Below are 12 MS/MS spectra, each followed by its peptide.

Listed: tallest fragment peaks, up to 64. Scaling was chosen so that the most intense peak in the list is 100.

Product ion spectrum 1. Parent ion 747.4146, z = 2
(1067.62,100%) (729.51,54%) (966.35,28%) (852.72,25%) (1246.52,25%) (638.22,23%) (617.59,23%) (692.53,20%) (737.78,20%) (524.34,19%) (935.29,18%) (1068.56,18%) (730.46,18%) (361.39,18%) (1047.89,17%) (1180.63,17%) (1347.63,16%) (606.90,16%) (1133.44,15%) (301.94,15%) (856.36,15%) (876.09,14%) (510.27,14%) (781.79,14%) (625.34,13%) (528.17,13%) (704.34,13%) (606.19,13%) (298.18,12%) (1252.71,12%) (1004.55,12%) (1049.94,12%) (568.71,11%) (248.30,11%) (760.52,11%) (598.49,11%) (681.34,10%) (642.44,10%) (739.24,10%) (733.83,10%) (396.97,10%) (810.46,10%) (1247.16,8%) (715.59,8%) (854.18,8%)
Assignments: 248.30 y2 | 361.39 y3 or y6-H2O²⁺ | 510.27 b5-H2O | 524.34 y4 | 528.17 b5 | 625.34 b6-NH3 | 638.22 y5 | 642.44 b6 | 739.24 y6 | 856.36 b8 | 966.35 y8 | 1067.62 y9 | 1068.56 y9 13C | 1133.44 b10 | 1180.63 y10 | 1246.52 b11 | 1347.63 b12
Best match: ELAITNLTNYLTK
Estimated probability: 0.99
Alternative assignments: none
Modifications: none; Formula: C67H112N16O22; Matched intensity: 46%

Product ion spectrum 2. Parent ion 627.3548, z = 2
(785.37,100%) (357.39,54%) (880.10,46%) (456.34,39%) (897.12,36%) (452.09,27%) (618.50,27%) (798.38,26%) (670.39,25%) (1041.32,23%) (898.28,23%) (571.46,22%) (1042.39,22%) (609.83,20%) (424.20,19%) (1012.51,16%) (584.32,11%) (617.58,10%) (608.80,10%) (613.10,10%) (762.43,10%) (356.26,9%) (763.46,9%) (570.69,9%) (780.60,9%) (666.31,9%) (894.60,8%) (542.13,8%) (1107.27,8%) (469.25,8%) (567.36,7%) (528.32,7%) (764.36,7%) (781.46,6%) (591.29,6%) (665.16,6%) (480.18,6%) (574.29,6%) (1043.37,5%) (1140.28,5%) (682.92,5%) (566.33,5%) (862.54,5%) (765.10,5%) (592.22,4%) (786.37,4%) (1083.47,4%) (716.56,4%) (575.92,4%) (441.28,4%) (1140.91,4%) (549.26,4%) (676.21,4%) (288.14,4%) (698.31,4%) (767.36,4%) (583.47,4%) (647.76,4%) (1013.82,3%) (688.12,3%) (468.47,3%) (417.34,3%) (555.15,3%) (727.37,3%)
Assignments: 356.26 b4 | 357.39 y3 | 441.28 a5 | 452.09 b5-NH3 | 456.34 y4 | 469.25 b5 | 566.33 b6-H2O | 567.36 b6-NH3 | 570.69 y11²⁺ | 571.46 y5 | 584.32 b6 | 618.50 parent-H2O²⁺ | 666.31 b7-NH3 | 670.39 y6 | 767.36 y7-H2O | 785.37 y7 | 786.37 y7 13C | 798.38 b8 | 1012.51 y9 | 1083.47 y10
Best match: LGANLDVDVPIK
Estimated probability: 0.99
Alternative assignments: none
Modifications: none; Formula: C56H96N14O18; Matched intensity: 51%

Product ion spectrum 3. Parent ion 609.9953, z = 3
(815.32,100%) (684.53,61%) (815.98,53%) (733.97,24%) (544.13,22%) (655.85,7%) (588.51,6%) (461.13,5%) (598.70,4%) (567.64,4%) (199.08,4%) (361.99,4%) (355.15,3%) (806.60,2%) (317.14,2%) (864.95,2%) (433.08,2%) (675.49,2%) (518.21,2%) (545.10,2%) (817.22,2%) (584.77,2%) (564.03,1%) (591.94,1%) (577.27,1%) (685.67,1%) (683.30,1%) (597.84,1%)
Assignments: 199.08 b2 | 361.99 b3 | 461.13 b4 | 518.21 b5 | 544.13 y14³⁺ or y4-NH3 | 598.70 y10²⁺ | 655.85 y11²⁺ | 684.53 y12²⁺ | 733.97 y13²⁺ | 815.32 y14²⁺ | 864.95 y15²⁺
Best match: VVYVGDGNNIVHSWLR
Estimated probability: 0.90
Alternative assignments: none
Modifications: none; Formula: C83H126N24O23; Matched intensity: 73%; From protein: ornithine carbamoyltransferase (OsJ_08078, A0A8J8XQK2); Residues: 217-232

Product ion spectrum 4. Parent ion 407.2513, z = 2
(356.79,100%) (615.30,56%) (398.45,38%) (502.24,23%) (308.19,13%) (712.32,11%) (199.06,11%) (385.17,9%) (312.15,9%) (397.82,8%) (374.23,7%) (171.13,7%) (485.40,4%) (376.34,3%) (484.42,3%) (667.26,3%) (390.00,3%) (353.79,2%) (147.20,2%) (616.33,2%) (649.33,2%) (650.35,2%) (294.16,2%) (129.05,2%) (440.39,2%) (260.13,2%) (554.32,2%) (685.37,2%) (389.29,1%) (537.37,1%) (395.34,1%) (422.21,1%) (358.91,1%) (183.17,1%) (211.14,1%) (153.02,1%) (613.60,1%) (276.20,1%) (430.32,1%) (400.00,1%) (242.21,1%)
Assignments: 147.20 y1 | 171.13 a2 | 199.06 b2 | 308.19 y5²⁺ | 312.15 b3 | 356.79 y6²⁺ | 374.23 y3 | 398.45 parent-H2O²⁺ | 502.24 y4 | 615.30 y5 | 616.33 y5 13C | 649.33 b6-H2O | 667.26 b6 | 712.32 y6
Best match: TPIQNLK
Estimated probability: 0.99
Alternative assignments: none
Modifications: none; Formula: C36H64N10O11; Matched intensity: 82%; From protein: Os03g0241200 protein (Os03g0241200, A0A8J8Y351); Residues: 114-120

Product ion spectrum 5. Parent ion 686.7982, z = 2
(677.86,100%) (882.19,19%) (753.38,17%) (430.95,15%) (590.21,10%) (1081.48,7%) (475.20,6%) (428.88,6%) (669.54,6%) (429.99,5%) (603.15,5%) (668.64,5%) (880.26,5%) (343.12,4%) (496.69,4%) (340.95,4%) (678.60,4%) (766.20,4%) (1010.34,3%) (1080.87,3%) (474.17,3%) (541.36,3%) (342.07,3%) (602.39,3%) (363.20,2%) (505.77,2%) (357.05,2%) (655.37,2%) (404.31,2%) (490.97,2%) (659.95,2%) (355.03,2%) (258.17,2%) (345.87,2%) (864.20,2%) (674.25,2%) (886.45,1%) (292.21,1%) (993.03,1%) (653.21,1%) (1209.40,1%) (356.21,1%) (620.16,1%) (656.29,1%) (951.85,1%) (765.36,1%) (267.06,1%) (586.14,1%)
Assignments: 363.20 b3 | 404.31 y3 | 474.17 b4-NH3 | 475.20 y4 | 496.69 y8-H2O²⁺ | 505.77 y8²⁺ | 541.36 y9²⁺ | 590.21 y5 | 602.39 b5-H2O | 603.15 b5-NH3 | 677.86 parent-H2O²⁺ | 753.38 y6 | 766.20 b6-NH3 | 880.26 b7-H2O | 882.19 y7 | 1010.34 y8 | 1081.48 y9
Best match: QYAQEYDAQEK
Estimated probability: 0.99
Alternative assignments: none
Modifications: none; Formula: C59H85N15O23; Matched intensity: 69%

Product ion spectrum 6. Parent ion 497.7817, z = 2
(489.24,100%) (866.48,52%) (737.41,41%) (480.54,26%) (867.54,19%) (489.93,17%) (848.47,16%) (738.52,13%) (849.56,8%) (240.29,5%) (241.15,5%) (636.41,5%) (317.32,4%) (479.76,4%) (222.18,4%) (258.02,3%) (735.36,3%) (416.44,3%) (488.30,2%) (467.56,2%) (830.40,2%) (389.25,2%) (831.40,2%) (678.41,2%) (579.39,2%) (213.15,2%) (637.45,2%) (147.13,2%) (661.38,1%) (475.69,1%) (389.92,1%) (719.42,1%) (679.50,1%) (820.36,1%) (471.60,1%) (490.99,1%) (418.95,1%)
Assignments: 147.13 y1 | 240.29 b2-H2O | 317.32 y3 | 489.24 parent-H2O²⁺ | 636.41 y6 | 637.45 y6 13C | 678.41 b6 | 735.36 b7 | 737.41 y7 | 738.52 y7 13C | 830.40 b8-H2O | 848.47 b8 | 849.56 b8 13C | 866.48 y8 | 867.54 y8 13C
Best match: KETGYVGLK
Estimated probability: 0.99
Alternative assignments: none
Modifications: none; Formula: C45H75N11O14; Matched intensity: 76%

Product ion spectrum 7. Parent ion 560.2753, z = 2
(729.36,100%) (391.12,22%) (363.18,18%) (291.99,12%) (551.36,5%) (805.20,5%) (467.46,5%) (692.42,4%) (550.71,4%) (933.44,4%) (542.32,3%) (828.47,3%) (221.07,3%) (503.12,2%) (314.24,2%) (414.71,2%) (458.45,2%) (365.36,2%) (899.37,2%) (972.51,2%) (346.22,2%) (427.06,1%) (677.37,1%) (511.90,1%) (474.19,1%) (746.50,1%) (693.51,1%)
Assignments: 221.07 b2 | 291.99 b3 | 363.18 a4 | 391.12 b4 | 414.71 y8²⁺ | 503.12 y5 | 551.36 parent-H2O²⁺ | 729.36 y7 | 828.47 y8
Best match: YGAVPEAEAGR
Estimated probability: 0.90
Alternative assignments: none
Modifications: none; Formula: C48H74N14O17; Matched intensity: 79%

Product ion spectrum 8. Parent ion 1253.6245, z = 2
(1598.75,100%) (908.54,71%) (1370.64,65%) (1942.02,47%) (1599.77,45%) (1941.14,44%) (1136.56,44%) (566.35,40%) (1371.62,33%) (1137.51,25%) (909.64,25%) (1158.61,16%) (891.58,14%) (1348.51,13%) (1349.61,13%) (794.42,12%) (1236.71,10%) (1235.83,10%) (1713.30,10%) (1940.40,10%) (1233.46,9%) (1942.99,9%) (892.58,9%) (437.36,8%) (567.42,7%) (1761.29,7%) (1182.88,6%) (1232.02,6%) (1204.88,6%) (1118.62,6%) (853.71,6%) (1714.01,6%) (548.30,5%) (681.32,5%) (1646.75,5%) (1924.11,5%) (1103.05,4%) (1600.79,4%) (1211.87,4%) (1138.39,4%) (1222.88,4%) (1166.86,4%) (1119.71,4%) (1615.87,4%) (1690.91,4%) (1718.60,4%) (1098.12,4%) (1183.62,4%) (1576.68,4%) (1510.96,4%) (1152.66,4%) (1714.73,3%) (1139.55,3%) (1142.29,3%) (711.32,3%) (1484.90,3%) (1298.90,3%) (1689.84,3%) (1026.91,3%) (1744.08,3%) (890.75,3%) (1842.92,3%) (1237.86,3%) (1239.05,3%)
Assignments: 437.36 y3 | 548.30 y4-H2O | 566.35 y4 | 567.42 y4 13C | 681.32 y5 | 711.32 b8-H2O | 794.42 y6 | 891.58 y7-NH3 | 892.58 y7-NH3 13C | 908.54 y7 | 909.64 y7 13C | 1118.62 y9-H2O | 1119.71 y9-H2O 13C | 1136.56 y9 | 1137.51 y9 13C | 1158.61 b12 | 1182.88 y21²⁺ | 1233.46 y10-H2O | 1348.51 y11 | 1349.61 y11 13C | 1370.64 b14 | 1371.62 b14 13C | 1598.75 b16 | 1599.77 b16 13C | 1689.84 y14-NH3 | 1690.91 y14-NH3 13C | 1924.11 b19-NH3 | 1941.14 b19 | 1942.02 b19 13C
Best match: AAGLATMIAAMRPDIDNIDEYVR
Estimated probability: 0.90
Alternative assignments: none
Modifications: none; Formula: C107H176N30O35S2; Matched intensity: 80%

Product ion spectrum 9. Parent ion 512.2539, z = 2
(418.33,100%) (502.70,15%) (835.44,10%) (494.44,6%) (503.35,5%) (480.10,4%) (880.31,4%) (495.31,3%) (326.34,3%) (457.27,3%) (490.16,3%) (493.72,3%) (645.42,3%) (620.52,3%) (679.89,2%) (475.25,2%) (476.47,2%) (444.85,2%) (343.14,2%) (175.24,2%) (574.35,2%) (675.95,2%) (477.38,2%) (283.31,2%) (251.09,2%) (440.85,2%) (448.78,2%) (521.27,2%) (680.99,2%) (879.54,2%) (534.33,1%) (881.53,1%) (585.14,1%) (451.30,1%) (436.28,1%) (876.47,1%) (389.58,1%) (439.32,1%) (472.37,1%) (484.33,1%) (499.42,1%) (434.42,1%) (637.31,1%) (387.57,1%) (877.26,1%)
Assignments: 343.14 b4 | 418.33 y8²⁺ | 490.16 b5 | 503.35 parent-H2O²⁺ | 835.44 y8
Best match: GMPGFSTAQK
Estimated probability: 0.90
Alternative assignments: none
Modifications: none; Formula: C44H70N12O14S; Matched intensity: 57%; From protein: Isovaleryl-CoA dehydrogenase, mitochondrial (Os05g0125500, Q75IM9); Residues: 217-226

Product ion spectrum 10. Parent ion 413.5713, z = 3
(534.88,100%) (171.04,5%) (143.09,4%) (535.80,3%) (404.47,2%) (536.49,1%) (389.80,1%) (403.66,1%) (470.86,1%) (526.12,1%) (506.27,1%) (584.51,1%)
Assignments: 143.09 a2 | 171.04 b2 | 534.88 y12²⁺
Best match: AVGAAAVVGSHTAK
Estimated probability: 0.90
Alternative assignments: none
Modifications: none; Formula: C53H91N17O17; Matched intensity: 90%; From protein: NADH dehydrogenase [ubiquinone] iron-sulfur protein 6, mitochondrial (P0577B11.122, A0A0N7KPB3); Residues: 32-45

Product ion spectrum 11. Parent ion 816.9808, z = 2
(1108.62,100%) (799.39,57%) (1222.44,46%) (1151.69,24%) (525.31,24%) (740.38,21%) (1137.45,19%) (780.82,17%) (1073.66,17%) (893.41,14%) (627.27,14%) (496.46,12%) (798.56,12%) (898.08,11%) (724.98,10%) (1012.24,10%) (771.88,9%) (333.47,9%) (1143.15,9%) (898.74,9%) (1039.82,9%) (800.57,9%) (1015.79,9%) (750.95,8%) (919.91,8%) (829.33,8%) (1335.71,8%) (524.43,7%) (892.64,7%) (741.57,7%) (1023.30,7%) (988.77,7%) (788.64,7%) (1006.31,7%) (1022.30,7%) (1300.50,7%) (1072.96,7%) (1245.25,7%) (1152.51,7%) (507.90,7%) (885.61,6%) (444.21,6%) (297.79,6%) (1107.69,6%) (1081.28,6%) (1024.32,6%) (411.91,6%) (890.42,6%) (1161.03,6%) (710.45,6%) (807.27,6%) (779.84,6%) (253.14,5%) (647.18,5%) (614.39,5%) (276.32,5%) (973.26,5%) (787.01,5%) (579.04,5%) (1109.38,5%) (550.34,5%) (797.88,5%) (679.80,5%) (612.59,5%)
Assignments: 276.32 y2 | 333.47 y3 | 496.46 y4 | 525.31 b5 | 627.27 y5 | 724.98 y13²⁺ | 740.38 y6 | 741.57 y6 13C | 893.41 b9 | 1108.62 y10 | 1137.45 b11 | 1222.44 y11 | 1335.71 y12
Best match: AILLNPLSAIMYGTR
Estimated probability: 0.99
Alternative assignments: none
Modifications: none; Formula: C74H125N19O20S; Matched intensity: 40%; From protein: Os02g0100300 protein (Os02g0100300, Q67IX4); Residues: 154-168

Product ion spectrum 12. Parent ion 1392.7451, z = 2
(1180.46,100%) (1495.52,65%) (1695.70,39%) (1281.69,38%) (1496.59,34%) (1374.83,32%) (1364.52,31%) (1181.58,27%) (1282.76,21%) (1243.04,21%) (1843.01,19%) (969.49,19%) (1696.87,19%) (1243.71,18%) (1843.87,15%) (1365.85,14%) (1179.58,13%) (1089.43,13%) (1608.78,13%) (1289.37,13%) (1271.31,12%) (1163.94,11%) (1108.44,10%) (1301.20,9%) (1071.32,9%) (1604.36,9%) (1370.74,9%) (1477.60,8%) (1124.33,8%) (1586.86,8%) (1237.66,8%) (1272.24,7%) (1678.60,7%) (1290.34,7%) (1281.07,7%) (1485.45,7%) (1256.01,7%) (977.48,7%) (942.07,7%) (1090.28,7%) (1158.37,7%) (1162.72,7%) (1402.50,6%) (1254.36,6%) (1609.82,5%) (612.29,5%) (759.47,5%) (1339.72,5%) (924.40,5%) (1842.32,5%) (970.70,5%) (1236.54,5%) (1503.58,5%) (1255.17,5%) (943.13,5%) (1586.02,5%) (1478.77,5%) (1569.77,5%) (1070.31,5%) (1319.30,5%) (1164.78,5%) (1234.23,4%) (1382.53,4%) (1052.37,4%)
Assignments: 612.29 y6 | 759.47 y7 | 924.40 b9-H2O | 969.49 y9 | 1071.32 b10-H2O | 1089.43 b10 | 1090.28 b10 13C | 1158.37 b11-H2O | 1163.94 y21²⁺ | 1180.46 y11 | 1181.58 y11 13C | 1243.04 y23²⁺ | 1271.31 b12-H2O | 1272.24 b12-H2O 13C | 1281.69 y12 | 1282.76 y12 13C | 1289.37 b12 | 1290.34 b12 13C | 1382.53 y13 | 1402.50 b13 | 1477.60 y14-H2O | 1495.52 y14 | 1496.59 y14 13C | 1503.58 b14 | 1586.86 b15-H2O | 1608.78 y15 | 1609.82 y15 13C | 1695.70 y16 | 1696.87 y16 13C | 1843.01 y17 | 1843.87 y17 13C
Best match: IADASGLQWFSIITTPNPIFSHLAGK
Estimated probability: 0.99
Alternative assignments: none
Modifications: none; Formula: C130H198N32O36; Matched intensity: 67%

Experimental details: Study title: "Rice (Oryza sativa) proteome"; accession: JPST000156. Origin (species): Oryza sativa. Shotgun proteogenomics of undifferentiated cultured rice cells to build a proteome database that maps peptides to the rice genome and finds novel gene features. Tryptic digests were analysed unfractionated or after strong cation exchange or isoelectric focusing fractionation. Proteins were subjected to digestion with trypsin. Mass spectrometer: LTQ Orbitrap. Fragment m/z values are accurate only to about 0.5.